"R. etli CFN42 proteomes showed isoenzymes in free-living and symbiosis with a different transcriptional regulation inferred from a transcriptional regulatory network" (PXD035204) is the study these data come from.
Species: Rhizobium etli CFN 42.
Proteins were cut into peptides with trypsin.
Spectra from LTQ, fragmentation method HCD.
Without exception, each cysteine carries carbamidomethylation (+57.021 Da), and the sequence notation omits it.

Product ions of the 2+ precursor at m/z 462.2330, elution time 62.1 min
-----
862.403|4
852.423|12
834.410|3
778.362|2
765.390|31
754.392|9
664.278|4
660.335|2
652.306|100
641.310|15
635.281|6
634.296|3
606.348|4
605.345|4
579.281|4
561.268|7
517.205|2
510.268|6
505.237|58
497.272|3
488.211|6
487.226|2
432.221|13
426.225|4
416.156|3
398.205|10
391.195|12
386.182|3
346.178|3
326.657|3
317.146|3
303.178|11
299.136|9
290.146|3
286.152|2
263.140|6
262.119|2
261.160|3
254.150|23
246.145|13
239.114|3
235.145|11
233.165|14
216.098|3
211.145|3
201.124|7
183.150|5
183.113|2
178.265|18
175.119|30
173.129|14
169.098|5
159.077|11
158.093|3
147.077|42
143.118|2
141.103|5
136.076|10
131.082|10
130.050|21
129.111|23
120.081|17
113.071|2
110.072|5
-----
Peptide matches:
* ASLFNTDR [99%]
Matched intensity: 56% | From protein: GDP-mannose 4,6-dehydratase (noeL1, Q2KC60) | Location: 35-42 | Taxon: Rhizobium etli
Identified fragments: 120.081: imm. F | 131.082: a2 | 158.093: y1-NH3 | 159.077: b2 | 173.129: internal SL-CO | 175.119: y1 | 183.113: internal SL-H2O | 201.124: internal SL | 216.098: internal NT | 233.165: internal LF-CO | 254.150: b3-H2O | 261.160: internal LF | 262.119: internal FN | 290.146: y2 | 326.657: y5 2+ | 391.195: y3 | 487.226: y4-H2O | 488.211: y4-NH3 | 505.237: y4 | 634.296: y5-H2O | 635.281: y5-NH3 | 652.306: y5 | 765.390: y6 | 834.410: y7-H2O | 852.423: y7